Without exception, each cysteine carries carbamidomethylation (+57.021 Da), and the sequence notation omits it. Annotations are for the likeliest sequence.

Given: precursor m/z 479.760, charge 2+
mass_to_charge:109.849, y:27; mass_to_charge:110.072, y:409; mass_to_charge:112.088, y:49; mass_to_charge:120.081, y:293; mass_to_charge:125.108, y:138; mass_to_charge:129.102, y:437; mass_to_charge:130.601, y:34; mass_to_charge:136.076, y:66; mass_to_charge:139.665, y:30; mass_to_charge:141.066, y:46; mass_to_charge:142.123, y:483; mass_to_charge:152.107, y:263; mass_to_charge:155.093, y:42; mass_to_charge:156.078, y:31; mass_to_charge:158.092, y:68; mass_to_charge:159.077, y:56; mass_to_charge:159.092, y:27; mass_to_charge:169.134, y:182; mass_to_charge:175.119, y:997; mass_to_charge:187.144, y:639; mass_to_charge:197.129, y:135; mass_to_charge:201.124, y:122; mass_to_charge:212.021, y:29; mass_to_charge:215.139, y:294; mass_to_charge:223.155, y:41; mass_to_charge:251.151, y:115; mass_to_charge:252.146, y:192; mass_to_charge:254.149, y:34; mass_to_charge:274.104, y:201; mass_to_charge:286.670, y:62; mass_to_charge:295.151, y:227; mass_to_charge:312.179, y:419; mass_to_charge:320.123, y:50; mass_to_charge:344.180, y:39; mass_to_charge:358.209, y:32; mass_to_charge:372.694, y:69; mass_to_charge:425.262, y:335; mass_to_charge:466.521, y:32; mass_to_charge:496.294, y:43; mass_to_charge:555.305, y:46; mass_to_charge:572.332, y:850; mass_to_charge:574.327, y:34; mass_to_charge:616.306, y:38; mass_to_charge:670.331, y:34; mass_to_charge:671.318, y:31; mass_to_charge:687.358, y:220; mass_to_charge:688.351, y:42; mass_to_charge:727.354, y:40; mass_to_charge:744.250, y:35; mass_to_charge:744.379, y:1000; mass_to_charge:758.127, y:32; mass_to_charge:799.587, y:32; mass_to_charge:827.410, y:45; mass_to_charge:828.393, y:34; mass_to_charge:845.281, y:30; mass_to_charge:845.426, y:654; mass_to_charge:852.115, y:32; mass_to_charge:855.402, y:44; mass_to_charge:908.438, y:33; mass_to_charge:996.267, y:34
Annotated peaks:
175.119 y1 +R
312.179 y2 +H
425.262 y3 +I
572.332 y4 +F
286.670 y4++
687.358 y5 +D
344.180 y5++
744.379 y6 +G
372.694 y6++
845.426 y7 +T
215.139 b2 +LT
158.092 y1-NH3
295.151 y2-NH3
555.305 y4-NH3
670.331 y5-NH3
727.354 y6-NH3
827.410 y7-H2O
828.393 y7-NH3
197.129 b2-H2O
254.149 b3-H2O
187.144 a2
141.066 int. TG-H2O
159.077 int. TG
223.155 int. IH-CO
251.151 int. IH
274.104 int. TGD
320.123 int. GDF
110.072 H immonium
112.088 R-NH3 immonium
120.081 F immonium
Call: LTGDFIHR (99%)
Mods: none | Formula: C43H67N13O12 | Theoretical neutral mass: 957.5032 Da | Share of listed intensity explained: 74% | Protein: Fatty acid synthase subunit beta (cel-2, V5IMJ4)

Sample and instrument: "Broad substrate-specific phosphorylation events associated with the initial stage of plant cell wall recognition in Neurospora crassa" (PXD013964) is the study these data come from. Sample species: Neurospora crassa. The sample was digested using trypsin. Acquisition instrument: Q Exactive.